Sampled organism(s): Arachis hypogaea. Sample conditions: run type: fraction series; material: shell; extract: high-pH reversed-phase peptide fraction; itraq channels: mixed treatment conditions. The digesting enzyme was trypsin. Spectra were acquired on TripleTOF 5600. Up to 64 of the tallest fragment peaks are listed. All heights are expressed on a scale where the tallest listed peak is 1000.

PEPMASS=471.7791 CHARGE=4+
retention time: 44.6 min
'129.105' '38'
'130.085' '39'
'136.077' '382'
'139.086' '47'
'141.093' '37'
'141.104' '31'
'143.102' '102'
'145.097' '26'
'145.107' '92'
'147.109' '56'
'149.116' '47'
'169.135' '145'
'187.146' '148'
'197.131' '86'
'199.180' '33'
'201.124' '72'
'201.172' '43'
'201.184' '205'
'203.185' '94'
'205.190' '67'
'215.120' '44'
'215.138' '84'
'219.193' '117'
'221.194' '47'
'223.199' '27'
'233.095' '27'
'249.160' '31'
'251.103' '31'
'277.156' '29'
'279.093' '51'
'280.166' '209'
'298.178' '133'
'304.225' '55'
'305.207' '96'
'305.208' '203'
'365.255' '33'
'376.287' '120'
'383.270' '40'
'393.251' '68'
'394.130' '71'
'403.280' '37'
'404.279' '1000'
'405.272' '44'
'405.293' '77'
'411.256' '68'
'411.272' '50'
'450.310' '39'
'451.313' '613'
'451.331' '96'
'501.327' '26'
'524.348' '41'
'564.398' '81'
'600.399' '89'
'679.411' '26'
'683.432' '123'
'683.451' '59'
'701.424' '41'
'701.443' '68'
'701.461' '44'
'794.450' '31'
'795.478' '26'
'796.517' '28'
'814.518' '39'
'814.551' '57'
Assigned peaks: [(451.313, "y1"), (564.398, "y2"), (679.411, "y3"), (794.450, "y4"), (404.279, "b1"), (501.327, "b2"), (600.399, "b3"), (701.443, "b4"), (814.518, "b5"), (683.432, "b4-H2O"), (796.517, "b5-H2O"), (376.287, "a1"), (215.138, "internal-TL"), (251.103, "internal-YD-CO"), (279.093, "internal-YD"), (411.256, "internal-PVTL"), (136.077, "imm(Y)"), (305.208, "cleaved tag")]
Top hit: [+304.2054]-VPVTLIYDDIK[+304.2054]
Certainty: 99%
Calculated mass: 1883.1229 Da | Error: -18.9 ppm | Bond coverage: 9 of 10 | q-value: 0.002 | Neutral mass: 1883.087 Da | Residues whose order the peaks leave open: I6-Y7